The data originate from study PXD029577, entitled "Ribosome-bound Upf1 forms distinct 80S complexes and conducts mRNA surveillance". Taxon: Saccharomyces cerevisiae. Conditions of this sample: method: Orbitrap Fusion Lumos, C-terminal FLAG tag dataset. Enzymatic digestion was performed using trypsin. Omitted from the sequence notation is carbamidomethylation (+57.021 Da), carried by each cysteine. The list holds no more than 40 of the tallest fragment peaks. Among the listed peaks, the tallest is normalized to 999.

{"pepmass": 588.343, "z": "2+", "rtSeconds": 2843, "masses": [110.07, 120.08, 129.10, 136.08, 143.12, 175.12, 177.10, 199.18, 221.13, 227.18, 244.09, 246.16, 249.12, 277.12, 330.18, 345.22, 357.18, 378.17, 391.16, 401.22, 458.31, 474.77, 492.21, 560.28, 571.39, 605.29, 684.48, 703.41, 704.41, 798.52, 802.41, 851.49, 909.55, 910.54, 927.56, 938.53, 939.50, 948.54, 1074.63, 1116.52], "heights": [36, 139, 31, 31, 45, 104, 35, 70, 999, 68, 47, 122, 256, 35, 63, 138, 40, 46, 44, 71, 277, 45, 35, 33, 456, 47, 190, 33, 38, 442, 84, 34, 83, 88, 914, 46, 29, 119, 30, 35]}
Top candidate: TFENLLLVAR
Reliability: 99%
Mods: none
Molecular formula: C54H90N14O15
Monoisotopic mass: 1174.6710 Da
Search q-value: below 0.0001
Protein: tRNA (32-2'-O)-methyltransferase regulator TRM732 (TRM732, Q03496)
Location: 775-784
Species: Saccharomyces cerevisiae
Neutral mass: 1174.671 Da
Ions assigned: {"Imm-F": 120.08, "y1": 175.12, "int LL-CO": 199.18, "a2": 221.13, "int LL": 227.18, "int EN": 244.09, "y2": 246.16, "b2": 249.12, "int FE": 277.12, "y3": 345.22, "int ENL": 357.18, "b3": 378.17, "int FEN": 391.16, "y4": 458.31, "b4": 492.21, "y5": 571.39, "b5": 605.29, "y6": 684.48, "y7": 798.52, "y8-H2O": 909.55, "y8-NH3": 910.54, "y8": 927.56, "y9": 1074.63}